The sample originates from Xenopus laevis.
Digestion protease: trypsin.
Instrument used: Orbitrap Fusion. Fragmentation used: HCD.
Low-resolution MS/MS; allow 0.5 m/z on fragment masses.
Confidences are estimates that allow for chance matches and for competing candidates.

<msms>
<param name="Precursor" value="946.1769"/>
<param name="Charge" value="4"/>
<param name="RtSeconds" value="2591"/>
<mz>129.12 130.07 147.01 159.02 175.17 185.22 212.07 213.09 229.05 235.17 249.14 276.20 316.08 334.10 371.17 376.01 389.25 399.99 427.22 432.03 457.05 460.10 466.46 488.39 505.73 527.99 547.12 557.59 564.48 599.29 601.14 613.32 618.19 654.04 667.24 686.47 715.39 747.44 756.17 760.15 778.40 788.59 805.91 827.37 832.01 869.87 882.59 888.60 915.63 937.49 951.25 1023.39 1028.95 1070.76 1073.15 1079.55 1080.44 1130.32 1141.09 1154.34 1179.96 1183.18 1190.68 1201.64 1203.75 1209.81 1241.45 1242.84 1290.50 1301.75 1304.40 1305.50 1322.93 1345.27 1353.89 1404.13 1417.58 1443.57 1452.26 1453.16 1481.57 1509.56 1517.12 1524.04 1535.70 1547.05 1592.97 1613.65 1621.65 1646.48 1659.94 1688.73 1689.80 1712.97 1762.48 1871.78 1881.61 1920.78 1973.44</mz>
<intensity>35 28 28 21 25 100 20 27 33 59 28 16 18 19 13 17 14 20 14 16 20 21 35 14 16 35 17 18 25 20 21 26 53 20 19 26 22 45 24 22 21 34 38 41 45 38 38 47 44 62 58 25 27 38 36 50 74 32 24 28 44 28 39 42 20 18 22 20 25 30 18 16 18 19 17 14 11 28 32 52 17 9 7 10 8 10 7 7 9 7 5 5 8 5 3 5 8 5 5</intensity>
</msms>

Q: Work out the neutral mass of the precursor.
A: Multiplying (m/z − 1.00728) by 4 gives a neutral mass of 3780.678 Da.

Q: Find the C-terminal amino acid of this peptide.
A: That is lysine (K).

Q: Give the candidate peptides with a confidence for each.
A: LVMTTPHVPEPVHAENDHDDEQDENNAEASAELK, very high

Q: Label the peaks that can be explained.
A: 185.22 (a2), 618.19 (y6), 1079.55 (y29+++ or b29+++), 832.01 (y15++), 747.44 (y7), 1190.68 (y32+++), 869.87 (b23+++), 129.12 (y1-H2O), 1452.26 (y26++), 1301.75 (b12), 147.01 (y1), 213.09 (b2), 1290.50 (y12 or y23++), 715.39 (y19+++), 1241.45 (y22++), 460.10 (y4), 1304.40 (b23++), 316.08 (a3), 547.12 (y5), 389.25 (y3), 427.22 (b4-H2O), 371.17 (y3-H2O)

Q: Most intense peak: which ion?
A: m/z 185.22 corresponds to a2, i.e. the first 2 residues (LV), charge 1+, minus CO.

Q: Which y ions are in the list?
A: y1, y3, y4, y5, y6, y7, y15, y19, y22, y26 and y32.